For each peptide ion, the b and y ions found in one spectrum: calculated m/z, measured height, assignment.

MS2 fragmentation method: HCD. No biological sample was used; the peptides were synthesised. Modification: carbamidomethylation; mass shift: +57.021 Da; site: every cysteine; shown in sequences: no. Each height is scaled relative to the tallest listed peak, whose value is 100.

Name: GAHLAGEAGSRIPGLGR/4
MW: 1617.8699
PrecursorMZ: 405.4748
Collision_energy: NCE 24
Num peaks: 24
129.066 2 b2
175.119 2 y1
232.140 3 y2
250.153 7 y5²⁺
266.125 6 b3
304.851 2 y9³⁺
318.659 5 b7²⁺
328.530 4 y10³⁺
345.224 2 y3
354.177 2 b8²⁺
379.209 7 b4
382.688 1 b9²⁺
402.246 6 y4
428.262 13 y8²⁺
450.246 8 b5
456.772 100 y9²⁺
492.291 67 y10²⁺
499.299 8 y5
504.254 3 b11²⁺
507.267 12 b6
556.812 3 y11²⁺
560.797 1 b12²⁺
585.323 2 y12²⁺
636.310 20 b7

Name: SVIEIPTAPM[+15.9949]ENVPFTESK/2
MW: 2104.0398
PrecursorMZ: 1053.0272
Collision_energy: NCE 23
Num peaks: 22
147.113 1 y1
187.108 2 b2
234.145 7 y2
300.192 9 b3
363.187 3 y3
429.234 92 b4
464.235 4 y4
542.318 77 b5
611.304 2 y5
639.371 2 b6
708.356 56 y6
740.419 2 b7
782.372 100 y14²⁺
811.456 34 b8
838.914 26 y15²⁺
903.435 8 y16²⁺
959.977 3 y17²⁺
1294.598 51 y11
1365.635 6 y12
1397.698 17 b13
1466.683 3 y13
1563.736 85 y14

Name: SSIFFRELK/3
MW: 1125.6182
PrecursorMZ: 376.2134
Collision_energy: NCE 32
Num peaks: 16
147.113 41 y1
175.071 23 b2
260.197 25 y2
288.155 2 b3
346.708 8 y5²⁺
389.239 3 y3
420.242 45 y6²⁺
434.222 6 b7²⁺
435.224 1 b4
476.784 10 y7²⁺
520.300 4 y8²⁺
545.341 15 y4
582.292 1 b5
692.409 67 y5
839.477 100 y6
952.561 1 y7

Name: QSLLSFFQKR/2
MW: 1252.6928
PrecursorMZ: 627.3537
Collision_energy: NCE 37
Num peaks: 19
175.119 26 y1
216.098 20 b2
303.214 8 y2
329.182 19 b3
363.208 5 y5²⁺
406.724 6 y6²⁺
431.272 10 y3
442.266 1 b4
463.266 4 y7²⁺
519.808 1 y8²⁺
529.298 1 b5
563.324 1 y9²⁺
578.341 25 y4
676.366 1 b6
725.409 31 y5
812.441 100 y6
925.525 47 y7
1038.609 23 y8
1125.641 9 y9

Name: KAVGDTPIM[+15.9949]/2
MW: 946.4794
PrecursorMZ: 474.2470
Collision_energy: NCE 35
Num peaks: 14
166.053 100 y1
200.139 3 b2
279.137 5 y2
286.656 1 b6²⁺
299.208 3 b3
335.182 2 b7²⁺
356.229 1 b4
376.190 7 y3
471.256 4 b5
477.238 1 y4
572.304 16 b6
669.357 3 b7
782.441 12 b8
819.392 2 y8

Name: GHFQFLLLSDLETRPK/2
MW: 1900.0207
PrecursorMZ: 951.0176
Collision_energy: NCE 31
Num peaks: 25
147.113 10 y1
195.088 100 b2
244.166 11 y2
342.156 68 b3
470.215 45 b4
501.314 28 y4
617.283 37 b5
630.357 8 y5
716.414 7 y12²⁺
730.367 45 b6
743.441 44 y6
780.443 5 y13²⁺
843.451 40 b7
853.977 18 y14²⁺
858.468 25 y7
922.507 15 y15²⁺
945.500 76 y8
956.535 17 b8
1043.567 14 b9
1058.584 91 y9
1171.668 99 y10
1284.752 68 y11
1431.821 66 y12
1559.879 47 y13
1706.948 39 y14

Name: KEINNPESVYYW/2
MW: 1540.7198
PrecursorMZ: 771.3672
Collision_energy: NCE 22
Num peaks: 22
205.097 43 y1
368.160 82 y2
371.229 3 b3
413.209 1 b7²⁺
456.725 1 b8²⁺
485.272 2 b4
506.259 6 b9²⁺
531.224 18 y3
587.791 23 b10²⁺
599.315 11 b5
630.292 2 y4
669.322 32 b11²⁺
696.367 1 b6
717.324 2 y5
825.410 9 b7
912.442 7 b8
943.420 14 y7
1011.511 60 b9
1057.463 1 y8
1171.505 1 y9
1174.574 100 b10
1337.637 51 b11

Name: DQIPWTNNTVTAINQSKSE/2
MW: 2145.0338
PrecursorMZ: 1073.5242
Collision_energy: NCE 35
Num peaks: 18
148.060 1 y1
235.092 2 y2
244.093 100 b2
357.177 7 b3
363.187 12 y3
450.219 12 y4
578.278 5 y5
692.321 21 y6
741.357 1 b6
805.405 8 y7
876.442 8 y8
895.439 5 y16²⁺
977.490 15 y9
1076.558 5 y10
1177.606 3 y11
1291.649 2 y12
1405.692 2 y13
1506.740 2 y14

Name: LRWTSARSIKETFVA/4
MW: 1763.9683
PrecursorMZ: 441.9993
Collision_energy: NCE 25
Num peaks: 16
189.123 12 y2
270.192 5 b2
443.586 8 b11³⁺
477.269 26 b12³⁺
526.291 100 b13³⁺
536.307 28 b9²⁺
551.302 10 y14³⁺
559.314 26 b14³⁺
561.319 16 y10²⁺
600.354 24 b10²⁺
604.835 10 y11²⁺
655.359 6 y12²⁺
664.875 46 b11²⁺
715.389 16 b6
715.399 16 b12²⁺
788.933 14 b13²⁺

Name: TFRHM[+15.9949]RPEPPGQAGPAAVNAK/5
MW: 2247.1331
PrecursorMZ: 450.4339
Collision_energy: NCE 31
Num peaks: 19
147.113 50 y1
218.150 11 y2
332.193 30 y3
335.698 36 y7²⁺
357.843 18 b8³⁺
390.194 68 b9³⁺
423.214 22 b6²⁺
431.261 22 y4
441.552 36 b11³⁺
484.238 30 b12³⁺
502.298 43 y5
507.918 9 b13³⁺
536.261 54 b8²⁺
569.626 9 y17³⁺
573.336 51 y6
584.788 67 b9²⁺
661.825 100 b11²⁺
725.854 68 b12²⁺
789.883 16 b14²⁺